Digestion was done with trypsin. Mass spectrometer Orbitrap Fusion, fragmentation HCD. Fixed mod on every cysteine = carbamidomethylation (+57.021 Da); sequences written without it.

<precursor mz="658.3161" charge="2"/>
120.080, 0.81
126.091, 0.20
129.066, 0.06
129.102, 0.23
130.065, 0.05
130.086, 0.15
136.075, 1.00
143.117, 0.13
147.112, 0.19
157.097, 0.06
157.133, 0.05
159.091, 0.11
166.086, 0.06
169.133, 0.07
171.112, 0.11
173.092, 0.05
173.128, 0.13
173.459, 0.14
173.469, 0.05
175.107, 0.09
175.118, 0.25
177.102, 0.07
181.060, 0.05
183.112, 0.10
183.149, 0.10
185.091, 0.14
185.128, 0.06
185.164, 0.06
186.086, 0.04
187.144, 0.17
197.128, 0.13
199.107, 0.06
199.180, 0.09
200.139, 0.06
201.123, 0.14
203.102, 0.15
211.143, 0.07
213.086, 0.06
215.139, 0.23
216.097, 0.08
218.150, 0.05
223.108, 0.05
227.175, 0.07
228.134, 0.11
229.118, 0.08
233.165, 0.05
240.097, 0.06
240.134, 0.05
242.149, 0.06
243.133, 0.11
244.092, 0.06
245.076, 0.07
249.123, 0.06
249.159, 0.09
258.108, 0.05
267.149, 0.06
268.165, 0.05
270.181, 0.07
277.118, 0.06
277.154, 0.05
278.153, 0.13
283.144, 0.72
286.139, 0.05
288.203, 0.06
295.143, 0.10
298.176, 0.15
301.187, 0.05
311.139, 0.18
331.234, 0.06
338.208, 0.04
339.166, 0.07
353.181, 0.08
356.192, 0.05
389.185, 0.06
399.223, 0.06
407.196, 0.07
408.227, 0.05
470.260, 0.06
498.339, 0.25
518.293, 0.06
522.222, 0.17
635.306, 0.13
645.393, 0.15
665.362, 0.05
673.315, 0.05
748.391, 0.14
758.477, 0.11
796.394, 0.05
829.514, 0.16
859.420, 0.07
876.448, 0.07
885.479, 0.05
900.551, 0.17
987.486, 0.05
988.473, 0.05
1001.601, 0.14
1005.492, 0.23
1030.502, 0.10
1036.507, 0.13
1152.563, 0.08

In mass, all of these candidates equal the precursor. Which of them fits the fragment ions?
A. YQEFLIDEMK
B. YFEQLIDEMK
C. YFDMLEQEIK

B, YFEQLIDEMK. b and y ion matches: 7 for A, 10 for B and 4 for C.

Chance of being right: 0.99
Peak identities: immonium F = 120.080, y1-H2O = 129.102, y1-NH3 = 130.086, immonium Y = 136.075, y1 = 147.112, y2 = 278.153, a2 = 283.144, b2 = 311.139, y3-H2O = 389.185, y3 = 407.196, internal QLID = 470.260, y4 = 522.222, y5 = 635.306, y6 = 748.391, y7-NH3 = 859.420, y7 = 876.448, y8-H2O = 987.486, y8-NH3 = 988.473, y8 = 1005.492, y9 = 1152.563